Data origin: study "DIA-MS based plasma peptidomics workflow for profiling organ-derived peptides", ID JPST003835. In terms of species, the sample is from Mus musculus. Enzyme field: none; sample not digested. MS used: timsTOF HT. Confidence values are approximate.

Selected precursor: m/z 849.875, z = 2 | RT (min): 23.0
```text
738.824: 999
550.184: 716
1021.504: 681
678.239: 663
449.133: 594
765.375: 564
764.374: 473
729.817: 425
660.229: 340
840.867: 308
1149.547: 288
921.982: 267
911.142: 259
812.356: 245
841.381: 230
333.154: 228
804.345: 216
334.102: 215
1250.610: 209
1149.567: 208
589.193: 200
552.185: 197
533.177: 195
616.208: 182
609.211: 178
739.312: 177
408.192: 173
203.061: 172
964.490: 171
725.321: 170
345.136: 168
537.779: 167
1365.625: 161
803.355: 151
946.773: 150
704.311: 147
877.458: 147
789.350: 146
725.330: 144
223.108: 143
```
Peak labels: y2 at 223.108, y5 at 408.192, y8 at 764.374, y9 at 877.458, y10 at 964.490, y11 at 1021.504, y13 at 1149.567, y14 at 1250.610, y15 at 1365.625, b3 at 334.102, b4 at 449.133, b5 at 550.184, b7 at 678.239, b16^2 at 738.824, b17^2 at 812.356, y4-H2O at 333.154, y12-H2O^2 at 537.779, b6-H2O at 589.193, b7-H2O at 660.229, b16-H2O^2 at 729.817, b17-H2O^2 at 803.355, precursor-H2O^2 at 840.867
Best candidate: DSMDTGAGSIREAGGAFG
Match confidence: confident
Calculated monoisotopic mass: 1697.7315 Da
Matched intensity: 66%
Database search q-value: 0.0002
Protein: ATPase inhibitor, mitochondrial (Atp5if1, O35143)
Species: Mus musculus
Neutral mass: 1697.735 Da
Stretches of unproven order: D1-M3, G6-A7, R11-A13, G14-A16